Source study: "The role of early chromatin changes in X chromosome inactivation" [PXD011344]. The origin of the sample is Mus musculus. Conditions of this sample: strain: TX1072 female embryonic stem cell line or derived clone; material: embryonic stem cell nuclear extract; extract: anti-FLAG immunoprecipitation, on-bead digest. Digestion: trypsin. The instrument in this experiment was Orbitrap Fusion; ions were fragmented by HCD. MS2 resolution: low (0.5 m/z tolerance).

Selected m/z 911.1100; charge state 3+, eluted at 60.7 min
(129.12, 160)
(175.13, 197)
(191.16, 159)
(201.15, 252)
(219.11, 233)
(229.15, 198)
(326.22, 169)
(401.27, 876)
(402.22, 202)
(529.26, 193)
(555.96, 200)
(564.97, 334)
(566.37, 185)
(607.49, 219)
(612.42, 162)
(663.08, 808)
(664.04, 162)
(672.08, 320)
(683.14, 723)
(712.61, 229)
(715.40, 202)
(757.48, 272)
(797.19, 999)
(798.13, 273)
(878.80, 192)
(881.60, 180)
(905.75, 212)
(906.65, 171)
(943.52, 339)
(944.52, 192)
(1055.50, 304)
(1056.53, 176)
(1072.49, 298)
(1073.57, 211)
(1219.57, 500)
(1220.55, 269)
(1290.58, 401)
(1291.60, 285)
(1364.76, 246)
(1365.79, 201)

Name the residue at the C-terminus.
It is arginine (R).

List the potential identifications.
* AFVKDVHEDSITVAFENNWQPER, firm, 99%

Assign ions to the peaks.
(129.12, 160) [?]
(175.13, 197) [y1]
(191.16, 159) [a2]
(201.15, 252) [b2-H2O or y3 2+]
(219.11, 233) [b2]
(229.15, 198) [?]
(326.22, 169) [?]
(401.27, 876) [y3]
(402.22, 202) [y3 M+1]
(529.26, 193) [y4]
(555.96, 200) [?]
(564.97, 334) [b10 2+]
(566.37, 185) [?]
(607.49, 219) [?]
(612.42, 162) [b11-H2O 2+]
(663.08, 808) [b12-H2O 2+]
(664.04, 162) [?]
(672.08, 320) [b12 2+]
(683.14, 723) [?]
(712.61, 229) [b13-H2O 2+]
(715.40, 202) [y5]
(757.48, 272) [?]
(797.19, 999) [?]
(798.13, 273) [?]
(878.80, 192) [?]
(881.60, 180) [?]
(905.75, 212) [?]
(906.65, 171) [?]
(943.52, 339) [y7]
(944.52, 192) [y7 M+1]
(1055.50, 304) [y8-NH3]
(1056.53, 176) [y8-NH3 M+1]
(1072.49, 298) [y8]
(1073.57, 211) [y8 M+1]
(1219.57, 500) [y9]
(1220.55, 269) [y9 M+1]
(1290.58, 401) [y10]
(1291.60, 285) [y10 M+1]
(1364.76, 246) [?]
(1365.79, 201) [?]

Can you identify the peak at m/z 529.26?
The ion y4 gives the peak at m/z 529.26; it corresponds to the last 4 residues (QPER), charge 1+.

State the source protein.
Fragile X messenger ribonucleoprotein 1 (Fmr1, P35922), residues 18 to 40.

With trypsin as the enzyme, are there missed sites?
Missed sites: 1, after K4.

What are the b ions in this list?
b2, b10 and b12.